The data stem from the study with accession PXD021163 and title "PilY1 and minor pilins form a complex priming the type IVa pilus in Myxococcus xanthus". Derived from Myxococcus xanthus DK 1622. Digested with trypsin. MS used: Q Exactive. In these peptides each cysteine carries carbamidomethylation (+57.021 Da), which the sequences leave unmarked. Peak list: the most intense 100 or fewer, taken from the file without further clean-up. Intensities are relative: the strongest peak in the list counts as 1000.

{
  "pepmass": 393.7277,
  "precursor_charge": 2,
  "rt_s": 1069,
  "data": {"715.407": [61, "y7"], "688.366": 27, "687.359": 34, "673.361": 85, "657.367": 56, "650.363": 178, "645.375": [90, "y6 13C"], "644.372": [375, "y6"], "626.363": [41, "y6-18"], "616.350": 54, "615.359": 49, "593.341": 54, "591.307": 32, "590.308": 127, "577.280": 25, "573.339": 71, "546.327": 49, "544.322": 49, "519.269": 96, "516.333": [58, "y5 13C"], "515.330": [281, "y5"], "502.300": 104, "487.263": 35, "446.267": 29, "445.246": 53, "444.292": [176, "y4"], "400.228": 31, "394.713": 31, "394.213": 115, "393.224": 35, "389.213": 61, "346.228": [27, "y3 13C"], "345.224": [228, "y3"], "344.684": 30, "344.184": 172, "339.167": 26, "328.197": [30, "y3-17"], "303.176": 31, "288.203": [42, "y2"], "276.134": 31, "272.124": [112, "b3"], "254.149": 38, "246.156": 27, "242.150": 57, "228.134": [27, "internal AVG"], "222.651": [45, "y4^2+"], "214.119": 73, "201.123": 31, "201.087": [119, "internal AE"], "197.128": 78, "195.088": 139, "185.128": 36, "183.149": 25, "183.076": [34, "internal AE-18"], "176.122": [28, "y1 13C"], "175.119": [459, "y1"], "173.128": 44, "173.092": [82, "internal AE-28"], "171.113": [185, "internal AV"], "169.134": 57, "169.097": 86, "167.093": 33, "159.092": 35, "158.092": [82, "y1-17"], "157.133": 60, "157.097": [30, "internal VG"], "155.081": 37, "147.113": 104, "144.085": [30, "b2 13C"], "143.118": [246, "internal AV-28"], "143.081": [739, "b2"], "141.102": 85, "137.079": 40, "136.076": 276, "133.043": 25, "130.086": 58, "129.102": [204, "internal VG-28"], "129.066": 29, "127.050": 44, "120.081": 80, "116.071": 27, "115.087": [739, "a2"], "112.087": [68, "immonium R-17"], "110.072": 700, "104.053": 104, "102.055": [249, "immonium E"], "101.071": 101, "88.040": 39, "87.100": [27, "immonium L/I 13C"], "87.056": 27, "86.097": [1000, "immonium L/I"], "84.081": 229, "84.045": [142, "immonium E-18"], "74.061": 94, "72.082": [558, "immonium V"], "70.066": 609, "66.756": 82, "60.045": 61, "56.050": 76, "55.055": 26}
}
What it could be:
1. AAEAVGLR - near certain
Mods: none
Molecular formula: C33H59N11O11
Calculated monoisotopic mass: 785.4396 Da
Error: +1.6 ppm
Matched intensity: 54%
Cleavages seen: 7 of 7
Protein: Amidohydrolase domain protein (MXAN_5118, Q1D251)
Neutral mass: 785.441 Da
Residues the ladder does not order: none